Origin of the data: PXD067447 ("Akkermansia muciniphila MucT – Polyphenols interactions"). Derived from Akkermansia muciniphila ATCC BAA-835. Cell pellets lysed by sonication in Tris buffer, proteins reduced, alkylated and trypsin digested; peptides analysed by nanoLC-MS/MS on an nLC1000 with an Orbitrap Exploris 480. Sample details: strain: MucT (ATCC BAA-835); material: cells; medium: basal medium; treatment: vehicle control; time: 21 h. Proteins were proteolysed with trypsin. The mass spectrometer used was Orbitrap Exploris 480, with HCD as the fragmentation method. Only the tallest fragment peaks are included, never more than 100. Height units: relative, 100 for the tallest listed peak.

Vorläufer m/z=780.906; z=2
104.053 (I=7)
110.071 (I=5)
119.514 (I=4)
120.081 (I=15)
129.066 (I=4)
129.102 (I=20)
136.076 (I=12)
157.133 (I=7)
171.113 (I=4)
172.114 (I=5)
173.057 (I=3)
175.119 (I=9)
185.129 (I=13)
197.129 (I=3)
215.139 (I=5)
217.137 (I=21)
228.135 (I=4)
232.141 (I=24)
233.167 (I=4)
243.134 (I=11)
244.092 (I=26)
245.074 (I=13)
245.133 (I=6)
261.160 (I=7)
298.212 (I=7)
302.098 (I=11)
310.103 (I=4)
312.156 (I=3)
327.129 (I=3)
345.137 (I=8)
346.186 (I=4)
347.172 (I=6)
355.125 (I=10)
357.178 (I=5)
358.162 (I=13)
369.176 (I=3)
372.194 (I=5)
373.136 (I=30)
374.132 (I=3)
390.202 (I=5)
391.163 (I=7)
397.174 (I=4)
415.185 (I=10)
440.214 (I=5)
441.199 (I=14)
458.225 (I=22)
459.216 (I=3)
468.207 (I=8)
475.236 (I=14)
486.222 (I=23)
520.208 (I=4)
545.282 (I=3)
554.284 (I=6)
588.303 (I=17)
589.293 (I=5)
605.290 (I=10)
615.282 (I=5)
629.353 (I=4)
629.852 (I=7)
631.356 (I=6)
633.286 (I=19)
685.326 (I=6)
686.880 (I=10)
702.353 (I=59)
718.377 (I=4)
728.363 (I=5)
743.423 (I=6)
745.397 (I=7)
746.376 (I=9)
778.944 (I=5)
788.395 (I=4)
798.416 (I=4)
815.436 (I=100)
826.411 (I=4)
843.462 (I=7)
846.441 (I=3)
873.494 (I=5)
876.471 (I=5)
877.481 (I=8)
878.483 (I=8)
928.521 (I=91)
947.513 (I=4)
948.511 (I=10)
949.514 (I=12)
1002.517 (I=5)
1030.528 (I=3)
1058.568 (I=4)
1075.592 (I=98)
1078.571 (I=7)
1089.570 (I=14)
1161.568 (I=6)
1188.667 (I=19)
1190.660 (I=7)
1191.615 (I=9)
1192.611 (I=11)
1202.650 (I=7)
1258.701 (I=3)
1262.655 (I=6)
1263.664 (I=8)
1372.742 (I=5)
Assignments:
ion	m/z
y1+ +R	175.119
y2+ +G	232.141
y3+ +D	347.172
y5+ +LQ	588.303
y6+ +N	702.353
y7+ +I	815.436
y8+ +I	928.521
y9+ +F	1075.592
y10+ +L	1188.667
y13++ +GDE	745.397
b2+ +AG	129.066
b3+ +D	244.092
b4+ +E	373.136
b5+ +L	486.222
b6+ +F	633.286
b7+ +I	746.376
y6-NH3+	685.326
y7-NH3+	798.416
y9-NH3+	1058.568
b4-H2O+	355.125
b5-H2O+	468.207
b6-H2O+	615.282
b7-H2O+	728.363
a5+	458.225
a6+	605.290
a7+	718.377
internal GD	173.057
internal EL-CO	215.139
internal IN	228.135
internal LF-CO	233.167
internal EL	243.134
internal LF	261.160
internal GDE	302.098
internal LQD	357.178
internal DEL	358.162
internal ELF-H2O	372.194
internal ELF	390.202
internal GDEL	415.185
imm(F)	120.081
Assignment: AGDELFIINLQDGR
Confidence: confident
Next best: none
Chemical formula: C68H109N19O23 | Calculated mass: 1559.7944 Da | Explained intensity: 63% | Protein match: Enterotoxin (Amuc_0216, B2UMB0) | Species: Akkermansia muciniphila | Precursor neutral mass: 1559.797 Da | Stretches of unproven order: L10-Q11
Probably co-isolated: MLELTKSNEDYLEAIGLLSEKNGTAQVR, charge 4, m/z 781.41; its peaks: b2+ 245.133, y6+ 631.356, y8+ 873.494, y10+ 1089.570, y11+ 1202.650